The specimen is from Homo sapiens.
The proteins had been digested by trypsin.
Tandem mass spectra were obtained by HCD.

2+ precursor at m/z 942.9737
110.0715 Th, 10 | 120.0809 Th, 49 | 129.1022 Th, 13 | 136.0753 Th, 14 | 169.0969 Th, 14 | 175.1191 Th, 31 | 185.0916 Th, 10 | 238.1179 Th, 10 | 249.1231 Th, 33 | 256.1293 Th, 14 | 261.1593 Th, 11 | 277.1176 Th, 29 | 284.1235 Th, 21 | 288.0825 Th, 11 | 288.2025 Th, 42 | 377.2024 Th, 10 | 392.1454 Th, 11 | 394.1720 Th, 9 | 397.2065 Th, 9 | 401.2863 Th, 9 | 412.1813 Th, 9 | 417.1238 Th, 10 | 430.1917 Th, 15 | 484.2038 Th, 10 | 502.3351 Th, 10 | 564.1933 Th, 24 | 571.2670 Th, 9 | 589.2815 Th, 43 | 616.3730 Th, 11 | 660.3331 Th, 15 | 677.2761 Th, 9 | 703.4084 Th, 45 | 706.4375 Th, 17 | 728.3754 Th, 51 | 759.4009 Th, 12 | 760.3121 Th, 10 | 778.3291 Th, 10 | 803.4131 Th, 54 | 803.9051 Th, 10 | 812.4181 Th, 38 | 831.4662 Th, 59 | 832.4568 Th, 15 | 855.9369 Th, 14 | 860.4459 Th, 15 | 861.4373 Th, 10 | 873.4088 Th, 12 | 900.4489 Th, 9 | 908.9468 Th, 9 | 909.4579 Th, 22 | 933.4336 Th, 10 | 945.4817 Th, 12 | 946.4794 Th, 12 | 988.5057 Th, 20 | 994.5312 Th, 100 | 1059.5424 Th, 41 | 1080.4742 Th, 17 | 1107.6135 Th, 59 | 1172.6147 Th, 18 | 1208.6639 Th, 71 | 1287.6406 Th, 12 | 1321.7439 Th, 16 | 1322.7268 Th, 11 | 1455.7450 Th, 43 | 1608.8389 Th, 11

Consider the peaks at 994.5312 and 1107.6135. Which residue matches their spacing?
The residue mass of leucine or isoleucine (L/I) is 113.0841, which matches the gap of 113.0823.

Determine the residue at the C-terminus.
Arginine, i.e. R.

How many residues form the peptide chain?
Residues: 16.

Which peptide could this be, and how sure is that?
FQ[Deamidated]DGDLTLYQSNTILR (confidence 99%)

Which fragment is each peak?
120.0809 = F immonium, 136.0753 = Y immonium, 175.1191 = y(1), 249.1231 = a(2), 277.1176 = b(2), 288.0825 = int DGD, 288.2025 = y(2), 392.1454 = b(3), 401.2863 = y(3), 417.1238 = int Q[Deamidated]DGD, 502.3351 = y(4), 564.1933 = b(5), 616.3730 = y(5), 677.2761 = b(6), 703.4084 = y(6), 760.3121 = b(7)-H2O, 778.3291 = b(7), 831.4662 = y(7), 994.5312 = y(8), 1107.6135 = y(9), 1208.6639 = y(10), 1321.7439 = y(11)